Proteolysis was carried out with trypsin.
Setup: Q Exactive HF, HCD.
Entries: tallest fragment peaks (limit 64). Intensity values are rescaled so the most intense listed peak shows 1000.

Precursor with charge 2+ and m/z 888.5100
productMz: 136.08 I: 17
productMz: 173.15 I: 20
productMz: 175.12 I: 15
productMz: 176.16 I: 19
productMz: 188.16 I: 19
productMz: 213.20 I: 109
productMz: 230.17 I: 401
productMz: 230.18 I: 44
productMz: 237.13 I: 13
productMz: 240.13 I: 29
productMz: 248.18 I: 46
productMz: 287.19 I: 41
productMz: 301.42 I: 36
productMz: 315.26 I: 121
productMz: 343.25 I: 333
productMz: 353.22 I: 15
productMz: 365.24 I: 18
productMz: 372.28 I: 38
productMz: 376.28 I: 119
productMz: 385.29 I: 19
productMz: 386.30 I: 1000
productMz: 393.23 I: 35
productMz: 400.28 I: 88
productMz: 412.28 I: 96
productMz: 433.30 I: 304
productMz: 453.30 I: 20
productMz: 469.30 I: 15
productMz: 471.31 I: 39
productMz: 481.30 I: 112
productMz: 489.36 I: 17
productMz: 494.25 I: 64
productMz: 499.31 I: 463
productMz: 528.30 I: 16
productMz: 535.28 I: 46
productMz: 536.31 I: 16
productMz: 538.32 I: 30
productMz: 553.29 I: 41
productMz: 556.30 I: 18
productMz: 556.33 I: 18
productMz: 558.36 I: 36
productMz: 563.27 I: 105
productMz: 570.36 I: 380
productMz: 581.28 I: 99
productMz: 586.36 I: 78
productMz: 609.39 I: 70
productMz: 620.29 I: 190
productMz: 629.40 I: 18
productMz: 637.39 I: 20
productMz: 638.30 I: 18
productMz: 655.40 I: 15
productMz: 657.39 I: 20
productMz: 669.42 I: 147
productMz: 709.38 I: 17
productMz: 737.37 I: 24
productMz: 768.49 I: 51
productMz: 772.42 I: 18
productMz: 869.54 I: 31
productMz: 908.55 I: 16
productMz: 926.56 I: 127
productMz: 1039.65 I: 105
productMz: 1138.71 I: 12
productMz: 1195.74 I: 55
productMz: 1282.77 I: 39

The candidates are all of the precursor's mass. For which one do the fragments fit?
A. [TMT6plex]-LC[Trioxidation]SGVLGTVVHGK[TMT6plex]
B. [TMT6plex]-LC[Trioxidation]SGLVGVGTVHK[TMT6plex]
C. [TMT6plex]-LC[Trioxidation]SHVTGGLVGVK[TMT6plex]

A; [TMT6plex]-LC[Trioxidation]SGVLGTVVHGK[TMT6plex]. Per candidate, the matched b and y ions number 16 for A, 10 for B and 6 for C.

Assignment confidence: good
Matched peaks: intact tag (230.17); int(VH) (237.13); a1 (315.26); b1 (343.25); y1 (376.28); y2 (433.30); b2 (494.25); a3 (553.29); b3-18 (563.27); y3 (570.36); b3 (581.28); b4-18 (620.29); b4 (638.30); y4 (669.42); a5 (709.38); b5 (737.37); y5 (768.49); y6 (869.54); y7-18 (908.55); y7 (926.56); y8 (1039.65); y9 (1138.71); y10 (1195.74); y11 (1282.77)